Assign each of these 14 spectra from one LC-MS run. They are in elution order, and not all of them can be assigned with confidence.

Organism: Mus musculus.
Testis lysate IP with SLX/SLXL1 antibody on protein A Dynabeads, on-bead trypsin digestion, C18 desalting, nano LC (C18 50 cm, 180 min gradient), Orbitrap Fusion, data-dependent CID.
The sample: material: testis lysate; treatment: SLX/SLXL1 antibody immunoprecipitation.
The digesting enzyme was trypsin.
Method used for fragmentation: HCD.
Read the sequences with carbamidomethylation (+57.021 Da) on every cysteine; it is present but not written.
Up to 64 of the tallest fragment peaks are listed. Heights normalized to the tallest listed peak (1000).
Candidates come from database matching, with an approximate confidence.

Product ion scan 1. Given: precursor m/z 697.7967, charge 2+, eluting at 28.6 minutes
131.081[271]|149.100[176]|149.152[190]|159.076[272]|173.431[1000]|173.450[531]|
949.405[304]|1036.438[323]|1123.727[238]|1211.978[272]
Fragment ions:
mz,ion
949.405,y9+
1036.438,y10+
159.076,b2+
131.081,a2+
First choice: SAEASGADCGDVQK
Certainty: 60%
Other candidates: none

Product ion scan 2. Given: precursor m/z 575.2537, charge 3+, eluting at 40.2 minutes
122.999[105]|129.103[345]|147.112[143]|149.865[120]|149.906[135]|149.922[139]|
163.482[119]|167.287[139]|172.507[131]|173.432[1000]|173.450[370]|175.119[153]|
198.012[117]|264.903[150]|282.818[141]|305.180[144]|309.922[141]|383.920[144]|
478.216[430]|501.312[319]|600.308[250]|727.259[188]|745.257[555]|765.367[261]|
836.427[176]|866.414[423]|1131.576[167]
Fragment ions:
mz,ion
147.112,y1+
478.216,y4+
765.367,y7+
866.414,y8+
745.257,b7+
129.103,y1-H2O+
727.259,b7-H2O+
First choice: GSHSCSEITSTVSEDK
Certainty: 90%
Other candidates: none
Modified residues: only the fixed ones; Calculated monoisotopic mass: 1722.7367 Da; Error: +1.5 ppm

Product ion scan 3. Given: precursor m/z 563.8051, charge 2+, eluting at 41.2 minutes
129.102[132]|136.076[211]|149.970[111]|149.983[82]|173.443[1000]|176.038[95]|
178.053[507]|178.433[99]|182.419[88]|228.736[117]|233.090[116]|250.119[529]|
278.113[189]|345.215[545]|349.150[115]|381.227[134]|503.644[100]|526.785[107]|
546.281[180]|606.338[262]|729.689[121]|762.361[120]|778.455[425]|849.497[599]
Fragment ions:
mz,ion
381.227,y3+
778.455,y8+
849.497,y9+
278.113,b2+
349.150,b3+
129.102,y1-H2O+
250.119,a2+
136.076,immonium Y
First choice: NYAGGVALHPK
Certainty: 90%
Other candidates: none
Modified residues: none; Calculated monoisotopic mass: 1125.5931 Da; Error: +2.3 ppm

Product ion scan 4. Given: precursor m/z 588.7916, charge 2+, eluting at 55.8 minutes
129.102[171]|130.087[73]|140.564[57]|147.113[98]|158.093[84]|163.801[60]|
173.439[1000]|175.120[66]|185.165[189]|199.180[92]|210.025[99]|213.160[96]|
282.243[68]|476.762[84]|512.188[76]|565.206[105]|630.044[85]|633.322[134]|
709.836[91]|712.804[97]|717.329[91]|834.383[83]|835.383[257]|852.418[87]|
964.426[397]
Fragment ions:
mz,ion
175.120,y1+
633.322,y5+
835.383,y7+
964.426,y8+
213.160,b2+
158.093,y1-NH3+
185.165,a2+
First choice: VLESDLSEER
Certainty: 90%
Other candidates: none
Modified residues: none; Calculated monoisotopic mass: 1175.5670 Da; Error: +1.4 ppm

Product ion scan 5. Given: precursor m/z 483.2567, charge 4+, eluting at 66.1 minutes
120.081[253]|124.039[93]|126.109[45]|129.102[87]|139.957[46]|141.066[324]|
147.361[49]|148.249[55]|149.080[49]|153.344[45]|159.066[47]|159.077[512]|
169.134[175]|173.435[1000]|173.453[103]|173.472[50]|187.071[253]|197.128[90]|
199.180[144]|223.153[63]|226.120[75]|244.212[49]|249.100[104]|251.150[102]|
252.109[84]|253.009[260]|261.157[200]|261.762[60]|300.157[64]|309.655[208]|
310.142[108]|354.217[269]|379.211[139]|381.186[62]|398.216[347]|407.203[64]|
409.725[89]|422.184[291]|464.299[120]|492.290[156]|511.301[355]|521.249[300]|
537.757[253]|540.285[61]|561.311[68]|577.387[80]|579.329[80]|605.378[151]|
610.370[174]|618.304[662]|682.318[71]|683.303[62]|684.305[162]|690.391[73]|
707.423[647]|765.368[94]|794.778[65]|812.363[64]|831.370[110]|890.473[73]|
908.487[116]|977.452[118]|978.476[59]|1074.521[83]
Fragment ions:
mz,ion
261.157,y2+
398.216,y3+
511.301,y4+
610.370,y5+
707.423,y6+
354.217,y6++
187.071,b2+
300.157,b3+
129.102,y1-H2O+
381.186,y3-NH3+
690.391,y6-NH3+
159.077,a2+
379.211,int IQH
First choice: GELIQHISSEEPVLHNK
Certainty: 90%
Other candidates: none
Modified residues: none; Calculated monoisotopic mass: 1928.9956 Da; Error: +1.1 ppm

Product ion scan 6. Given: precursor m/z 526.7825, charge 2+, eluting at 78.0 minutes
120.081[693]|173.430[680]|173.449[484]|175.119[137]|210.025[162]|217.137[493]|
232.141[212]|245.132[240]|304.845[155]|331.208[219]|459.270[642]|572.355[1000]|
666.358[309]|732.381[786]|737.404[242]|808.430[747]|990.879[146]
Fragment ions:
mz,ion
175.119,y1+
666.358,y6+
737.404,y7+
808.430,y8+
245.132,b2+
217.137,a2+
120.081,immonium F
First choice: MLAAATAFTR
Certainty: 90%
Other candidates: none
Modified residues: none; Calculated monoisotopic mass: 1051.5485 Da; Error: +1.9 ppm
Probably co-isolated: GDFCIQVGR (2+, m/z 526.25): y2+ 232.141, y3+ 331.208, y4+ 459.270, y5+ 572.355, y6+ 732.381

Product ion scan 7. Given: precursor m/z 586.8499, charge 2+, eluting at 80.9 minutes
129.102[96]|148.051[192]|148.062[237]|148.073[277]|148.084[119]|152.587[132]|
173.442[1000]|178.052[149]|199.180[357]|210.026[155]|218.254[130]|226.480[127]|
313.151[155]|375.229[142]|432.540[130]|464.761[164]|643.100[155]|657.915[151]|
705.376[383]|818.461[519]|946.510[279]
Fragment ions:
mz,ion
375.229,y3+
705.376,y7+
818.461,y8+
946.510,y9+
129.102,y1-H2O+
464.761,y9-H2O++
199.180,a2+
First choice: LLQLSATAVEK
Certainty: 90%
Other candidates: none
Modified residues: none; Calculated monoisotopic mass: 1171.6812 Da; Error: +3.4 ppm

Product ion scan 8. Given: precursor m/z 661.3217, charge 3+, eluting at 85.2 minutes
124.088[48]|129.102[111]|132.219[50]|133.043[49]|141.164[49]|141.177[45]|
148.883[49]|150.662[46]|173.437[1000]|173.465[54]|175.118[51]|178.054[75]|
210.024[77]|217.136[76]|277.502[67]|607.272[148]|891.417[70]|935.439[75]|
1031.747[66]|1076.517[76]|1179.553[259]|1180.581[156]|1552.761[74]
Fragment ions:
mz,ion
175.118,y1+
607.272,y5+
935.439,y8+
1179.553,y10+
891.417,y15++
133.043,immonium C(cam)
First choice: LSACGWKPFTQVSEESR
Certainty: 90%
Other candidates: none
Modified residues: only the fixed ones; Calculated monoisotopic mass: 1980.9364 Da; Error: +3.5 ppm

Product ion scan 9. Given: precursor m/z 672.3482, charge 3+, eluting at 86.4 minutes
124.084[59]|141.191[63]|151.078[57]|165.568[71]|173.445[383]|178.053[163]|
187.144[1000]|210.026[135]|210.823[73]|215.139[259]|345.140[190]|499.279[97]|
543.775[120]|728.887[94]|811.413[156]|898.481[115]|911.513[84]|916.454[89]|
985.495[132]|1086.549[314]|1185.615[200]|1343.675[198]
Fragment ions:
mz,ion
985.495,y9+
1086.549,y10+
543.775,y10++
1185.615,y11+
1343.675,y13+
728.887,y14++
215.139,b2+
187.144,a2+
345.140,int SEQ
First choice: TLSEQLSAVTSSHAVEVEK
Certainty: 90%
Other candidates: none
Modified residues: none; Calculated monoisotopic mass: 2014.0219 Da; Error: +0.4 ppm

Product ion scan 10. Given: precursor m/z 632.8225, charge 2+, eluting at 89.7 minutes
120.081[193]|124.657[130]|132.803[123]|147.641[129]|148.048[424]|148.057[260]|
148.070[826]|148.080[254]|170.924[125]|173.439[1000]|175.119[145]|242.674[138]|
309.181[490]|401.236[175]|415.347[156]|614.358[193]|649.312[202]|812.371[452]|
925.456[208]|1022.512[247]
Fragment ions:
mz,ion
175.119,y1+
649.312,y6+
812.371,y7+
925.456,y8+
1022.512,y9+
First choice: ELPLYCSGGLR
Certainty: 99%
Other candidates: none
Modified residues: only the fixed ones; Calculated monoisotopic mass: 1263.6282 Da; Error: +1.8 ppm

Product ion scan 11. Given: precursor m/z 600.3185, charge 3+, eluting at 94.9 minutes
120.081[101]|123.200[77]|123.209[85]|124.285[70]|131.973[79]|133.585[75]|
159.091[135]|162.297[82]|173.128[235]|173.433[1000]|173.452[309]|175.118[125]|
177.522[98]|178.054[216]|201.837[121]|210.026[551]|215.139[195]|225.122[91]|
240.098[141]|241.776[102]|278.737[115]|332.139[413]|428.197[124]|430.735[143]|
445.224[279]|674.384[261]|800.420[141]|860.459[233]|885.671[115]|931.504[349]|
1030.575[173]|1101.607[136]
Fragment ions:
mz,ion
175.118,y1+
674.384,y5+
860.459,y6+
430.735,y6++
931.504,y7+
1030.575,y8+
1101.607,y9+
225.122,b2-H2O+
215.139,a2+
159.091,immonium W
First choice: ELQQQAAVAWEELKR
Certainty: 90%
Other candidates: none
Modified residues: none; Calculated monoisotopic mass: 1797.9373 Da; Error: -2.0 ppm

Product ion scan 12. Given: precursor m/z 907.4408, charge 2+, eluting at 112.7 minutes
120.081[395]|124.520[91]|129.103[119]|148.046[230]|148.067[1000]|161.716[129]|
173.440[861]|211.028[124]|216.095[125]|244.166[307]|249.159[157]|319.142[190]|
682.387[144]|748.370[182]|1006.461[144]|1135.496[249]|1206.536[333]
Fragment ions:
mz,ion
748.370,y7+
1006.461,y9+
1135.496,y10+
1206.536,y11+
249.159,a2+
120.081,immonium F
First choice: LYFAIAEEEANAPGYR
Certainty: 90%
Other candidates: none
Modified residues: none; Calculated monoisotopic mass: 1812.8683 Da; Error: -0.7 ppm

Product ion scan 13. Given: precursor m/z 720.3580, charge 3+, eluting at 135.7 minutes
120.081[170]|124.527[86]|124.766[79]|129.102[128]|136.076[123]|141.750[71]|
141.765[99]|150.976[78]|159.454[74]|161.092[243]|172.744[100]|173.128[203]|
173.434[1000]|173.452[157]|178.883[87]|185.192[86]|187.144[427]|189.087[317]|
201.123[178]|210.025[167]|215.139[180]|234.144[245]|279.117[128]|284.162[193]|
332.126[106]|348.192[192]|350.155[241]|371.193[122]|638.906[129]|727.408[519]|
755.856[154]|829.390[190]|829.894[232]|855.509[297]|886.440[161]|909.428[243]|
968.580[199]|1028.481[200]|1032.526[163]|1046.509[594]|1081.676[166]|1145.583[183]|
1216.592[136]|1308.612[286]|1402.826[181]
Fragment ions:
mz,ion
234.144,y2+
909.428,y8+
1046.509,y9+
1145.583,y10+
1308.612,y11+
755.856,y13++
829.390,y14++
189.087,b2+
129.102,y1-H2O+
1028.481,y9-H2O+
284.162,b3-H2O+
371.193,b4-H2O+
161.092,a2+
348.192,int SLF
350.155,int FMA
120.081,immonium F
136.076,immonium Y
829.894,y14++ isotope
First choice: TSISLFMAYVHTTVNEMSK
Certainty: 90%
Other candidates: none
Modified residues: none; Calculated monoisotopic mass: 2158.0439 Da; Error: +3.8 ppm

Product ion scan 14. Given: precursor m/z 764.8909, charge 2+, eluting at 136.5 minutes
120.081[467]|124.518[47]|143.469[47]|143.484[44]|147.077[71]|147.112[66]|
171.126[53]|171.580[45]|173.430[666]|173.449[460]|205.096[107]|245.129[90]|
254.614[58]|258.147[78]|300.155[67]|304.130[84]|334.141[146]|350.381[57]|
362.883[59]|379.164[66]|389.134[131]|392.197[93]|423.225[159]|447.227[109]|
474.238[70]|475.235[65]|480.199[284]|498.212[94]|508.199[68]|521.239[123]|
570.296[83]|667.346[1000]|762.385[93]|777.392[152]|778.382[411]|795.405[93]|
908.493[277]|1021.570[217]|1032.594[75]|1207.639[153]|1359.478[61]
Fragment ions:
mz,ion
147.112,y1+
423.225,y3+
570.296,y4+
667.346,y5+
795.405,y6+
908.493,y7+
1021.570,y8+
1207.639,y10+
379.164,b4+
508.199,b5+
258.147,y2-H2O+
777.392,y6-H2O+
778.382,y6-NH3+
304.130,b3-H2O+
147.077,a2+
205.096,int FG
245.129,int PF
300.155,int GEL
334.141,int FGE
392.197,int PFF
447.227,int FGEL
521.239,int PFFE
120.081,immonium F
First choice: SSFGELIQPFFEK
Certainty: 99%
Other candidates: none
Modified residues: none; Calculated monoisotopic mass: 1527.7609 Da; Error: +4.1 ppm